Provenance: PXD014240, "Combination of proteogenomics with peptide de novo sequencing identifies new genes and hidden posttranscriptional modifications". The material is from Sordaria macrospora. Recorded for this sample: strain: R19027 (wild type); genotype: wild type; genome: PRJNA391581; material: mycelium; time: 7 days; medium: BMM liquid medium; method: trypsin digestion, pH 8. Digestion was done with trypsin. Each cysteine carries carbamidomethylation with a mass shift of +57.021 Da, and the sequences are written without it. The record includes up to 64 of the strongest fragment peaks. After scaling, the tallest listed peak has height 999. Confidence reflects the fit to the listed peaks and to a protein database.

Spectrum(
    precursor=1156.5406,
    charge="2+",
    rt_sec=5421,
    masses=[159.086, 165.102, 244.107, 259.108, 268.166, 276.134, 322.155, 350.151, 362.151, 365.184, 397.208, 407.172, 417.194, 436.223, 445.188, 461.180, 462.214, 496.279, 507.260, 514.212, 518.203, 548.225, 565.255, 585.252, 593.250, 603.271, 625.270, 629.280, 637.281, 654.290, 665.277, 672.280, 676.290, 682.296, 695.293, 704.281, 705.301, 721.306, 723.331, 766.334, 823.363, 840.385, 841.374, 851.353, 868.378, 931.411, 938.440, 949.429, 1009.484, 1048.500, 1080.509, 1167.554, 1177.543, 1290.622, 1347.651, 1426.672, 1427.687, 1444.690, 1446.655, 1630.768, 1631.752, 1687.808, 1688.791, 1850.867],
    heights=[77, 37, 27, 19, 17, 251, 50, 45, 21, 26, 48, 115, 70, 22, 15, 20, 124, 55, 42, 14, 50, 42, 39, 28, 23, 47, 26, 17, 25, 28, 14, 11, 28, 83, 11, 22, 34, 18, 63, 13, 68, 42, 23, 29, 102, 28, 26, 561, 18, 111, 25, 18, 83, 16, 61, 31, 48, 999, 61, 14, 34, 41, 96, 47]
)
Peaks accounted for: 244.11 internal GW | 259.11 b2-NH3 | 268.17 internal PGL | 276.13 b2 | 322.16 internal WY-CO | 350.15 internal WY | 365.18 y3 | 397.21 internal PGLE | 407.17 internal WYG | 436.22 y4 | 445.19 b3-NH3 | 462.21 b3 | 496.28 internal PGLEV | 507.26 y5 | 514.21 internal PESEA | 585.25 internal PESEAA | 593.25 internal WYGW | 625.27 b4 | 665.28 b5-NH3 | 682.30 b5 | 723.33 y7 | 840.39 a6 | 851.35 b6-NH3 | 868.38 b6 | 931.41 y9-H2O | 949.43 y9 | 1048.50 y10 | 1177.54 y11 | 1290.62 y12 | 1347.65 y13 | 1426.67 y14-H2O | 1427.69 y14-NH3 | 1444.69 y14 | 1630.77 y15 | 1687.81 y16 | 1850.87 y17
Sequence: FQWYGWPGLEVPESEAASMK (near certain, 99%)
Molecular formula: C108H150N24O31S
Monoisotopic mass: 2311.0620 Da
Precursor mass error: +2.0 ppm
Intensity explained: 77%
Bonds covered: 14 of 19
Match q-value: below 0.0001
From protein: Trehalose-6-phosphate synthase (SMACR_06043, A0A8S8ZHB7)
Residues: 56-75
Neutral mass: 2311.067 Da
Order not fixed by the main ion series: F1-Q2, P12-E13, S14-E15, S18-K20